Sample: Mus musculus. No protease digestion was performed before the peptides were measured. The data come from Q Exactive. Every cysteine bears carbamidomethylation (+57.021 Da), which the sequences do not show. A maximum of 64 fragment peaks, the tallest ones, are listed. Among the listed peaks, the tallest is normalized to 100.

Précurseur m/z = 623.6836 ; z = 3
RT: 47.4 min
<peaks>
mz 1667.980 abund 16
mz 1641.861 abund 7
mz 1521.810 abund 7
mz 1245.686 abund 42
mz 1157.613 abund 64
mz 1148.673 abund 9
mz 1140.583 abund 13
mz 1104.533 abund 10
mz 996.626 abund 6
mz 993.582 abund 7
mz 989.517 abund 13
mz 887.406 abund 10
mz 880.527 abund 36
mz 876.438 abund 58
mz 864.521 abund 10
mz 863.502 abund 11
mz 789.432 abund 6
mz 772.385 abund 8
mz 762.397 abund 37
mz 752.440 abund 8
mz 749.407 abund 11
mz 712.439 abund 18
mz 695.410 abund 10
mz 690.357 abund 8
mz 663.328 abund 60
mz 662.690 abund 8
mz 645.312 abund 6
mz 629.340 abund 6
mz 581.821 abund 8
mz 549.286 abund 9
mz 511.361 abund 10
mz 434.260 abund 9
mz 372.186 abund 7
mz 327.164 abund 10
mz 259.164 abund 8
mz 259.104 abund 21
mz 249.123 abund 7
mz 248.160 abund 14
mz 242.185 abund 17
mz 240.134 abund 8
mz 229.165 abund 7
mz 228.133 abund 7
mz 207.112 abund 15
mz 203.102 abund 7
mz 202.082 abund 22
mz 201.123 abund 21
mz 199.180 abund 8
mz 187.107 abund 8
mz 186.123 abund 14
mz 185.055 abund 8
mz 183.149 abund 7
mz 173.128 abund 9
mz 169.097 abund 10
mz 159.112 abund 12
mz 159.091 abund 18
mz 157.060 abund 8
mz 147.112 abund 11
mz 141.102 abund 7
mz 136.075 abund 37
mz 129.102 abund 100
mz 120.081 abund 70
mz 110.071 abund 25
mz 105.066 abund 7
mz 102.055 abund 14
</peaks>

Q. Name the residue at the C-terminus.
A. Lysine (K).

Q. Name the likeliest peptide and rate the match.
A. SNGILKVPAINVNDSVTK
Match confidence: 99%
Competing matches: nothing close

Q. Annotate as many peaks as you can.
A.
- 129.10: y1-H2O
- 141.10: int. PA-CO
- 147.11: y1
- 159.11: int. SV-CO
- 169.10: int. PA
- 173.13: int. VT-CO
- 185.06: b2-NH3
- 187.11: int. SV
- 201.12: int. VT
- 202.08: b2
- 228.13: int. IN
- 242.19: int. LK
- 248.16: y2
- 259.10: b3
- 372.19: b4
- 434.26: y4
- 549.29: y5
- 645.31: y6-H2O
- 663.33: y6
- 695.41: b7-NH3
- 712.44: b7
- 762.40: y7
- 863.50: b9-NH3
- 876.44: y8
- 880.53: b9
- 989.52: y9
- 1140.58: y11-NH3
- 1157.61: y11

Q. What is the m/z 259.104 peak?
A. mz=259.104; ion=b3; description=the first 3 residues (SNG), charge 1+